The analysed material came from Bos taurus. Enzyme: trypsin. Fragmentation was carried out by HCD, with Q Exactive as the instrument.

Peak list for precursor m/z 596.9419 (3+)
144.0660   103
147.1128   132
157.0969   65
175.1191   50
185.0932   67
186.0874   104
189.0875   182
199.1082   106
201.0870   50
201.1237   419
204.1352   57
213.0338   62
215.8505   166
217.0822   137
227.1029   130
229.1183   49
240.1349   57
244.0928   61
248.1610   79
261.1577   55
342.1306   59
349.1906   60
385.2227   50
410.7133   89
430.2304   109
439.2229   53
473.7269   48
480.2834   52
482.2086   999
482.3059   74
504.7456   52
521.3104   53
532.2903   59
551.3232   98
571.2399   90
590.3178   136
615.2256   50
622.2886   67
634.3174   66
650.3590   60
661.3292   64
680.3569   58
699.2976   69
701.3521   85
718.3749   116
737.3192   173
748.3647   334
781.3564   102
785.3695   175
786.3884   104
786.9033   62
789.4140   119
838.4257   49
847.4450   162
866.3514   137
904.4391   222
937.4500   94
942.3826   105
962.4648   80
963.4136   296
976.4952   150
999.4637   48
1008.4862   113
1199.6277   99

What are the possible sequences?
SPEEQQQDVSEFTHK
Confidence: very strong, 98%

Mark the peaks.
- 147.1128: y1
- 157.0969: a2
- 185.0932: b2
- 385.2227: y3
- 532.2903: y4
- 571.2399: b5
- 661.3292: y5
- 699.2976: b6
- 748.3647: y6
- 847.4450: y7
- 942.3826: b8
- 962.4648: y8
Probably co-isolated: DTDEKPVVDAQNEVTK [z=3] - b2 217.0822, y2 248.1610, y5 590.3178, y6 718.3749, b7 785.3695, y7 789.4140, y8 904.4391, b9 999.4637, y11 1199.6277